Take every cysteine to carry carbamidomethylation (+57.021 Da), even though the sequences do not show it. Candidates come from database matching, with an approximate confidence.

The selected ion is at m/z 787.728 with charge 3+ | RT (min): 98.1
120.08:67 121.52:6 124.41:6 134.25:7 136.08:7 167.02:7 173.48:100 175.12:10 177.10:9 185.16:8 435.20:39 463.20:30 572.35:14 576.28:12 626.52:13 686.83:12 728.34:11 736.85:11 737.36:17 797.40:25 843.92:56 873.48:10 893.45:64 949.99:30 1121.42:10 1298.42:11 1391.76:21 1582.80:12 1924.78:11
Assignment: [Gln->pyro-Glu]-QFGFIVLTTSAGIMDHEEARR
Est. probability: 90%
Elemental formula: C104H161N29O32S
Calculated monoisotopic mass: 2360.1583 Da
Share of listed intensity explained: 56%
Bonds covered: 6 of 20
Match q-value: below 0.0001
Protein: Small ribosomal subunit protein uS8 (RPS15A, P62244)
Protein positions: 98-118
Protein's organism: Homo sapiens
Measured neutral mass: 2360.162 Da
Order not fixed by the main ion series: Q1-F4, L7-T8, T9-D15, H16-R20
Annotated peaks: immonium F = 120.08, y1 = 175.12, a4 = 435.20, b4 = 463.20, b5 = 576.28, y13-17^2+ = 728.34, y13^2+ = 736.85, y6 = 797.40, y15^2+ = 843.92, y16^2+ = 893.45, y17^2+ = 949.99

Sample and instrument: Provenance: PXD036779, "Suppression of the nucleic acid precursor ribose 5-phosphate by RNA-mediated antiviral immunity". The material is from Homo sapiens. Experimental condition: strain: HEK293 (PKR suppressed); material: cells; time: 48 h after transfection; extract: GFP-Trap pull-down, tryptic digest. Proteolytic enzyme: trypsin. The peptides were measured on Orbitrap Fusion.